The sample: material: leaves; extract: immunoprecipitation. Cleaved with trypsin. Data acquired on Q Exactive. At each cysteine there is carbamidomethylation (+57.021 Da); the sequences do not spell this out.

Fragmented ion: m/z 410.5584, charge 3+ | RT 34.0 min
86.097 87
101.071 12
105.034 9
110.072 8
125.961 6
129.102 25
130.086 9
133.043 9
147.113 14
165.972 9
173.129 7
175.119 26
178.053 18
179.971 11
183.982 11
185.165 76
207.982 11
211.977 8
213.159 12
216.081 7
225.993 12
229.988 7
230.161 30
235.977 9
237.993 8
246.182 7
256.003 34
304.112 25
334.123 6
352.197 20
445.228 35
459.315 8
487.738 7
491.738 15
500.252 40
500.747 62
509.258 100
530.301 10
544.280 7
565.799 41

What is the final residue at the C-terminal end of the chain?
Residue: arginine (R).

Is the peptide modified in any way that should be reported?
No modifications to list.

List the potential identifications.
VIQADEDKRR (confidence 0.99)

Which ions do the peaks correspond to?
y1 (175.12), y3 (459.32), y3 2+ (230.16), y5 2+ (352.20), y7 2+ (445.23), y8 2+ (509.26), y9 2+ (565.80), b2 (213.16), y8-H2O 2+ (500.25), y8-NH3 2+ (500.75), a2 (185.17), Imm-L/I (86.10), Imm-Q (101.07)

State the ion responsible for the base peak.
m/z 509.258 represents y8 2+, namely the last 8 residues (QADEDKRR), charge 2+.

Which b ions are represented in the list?
b2.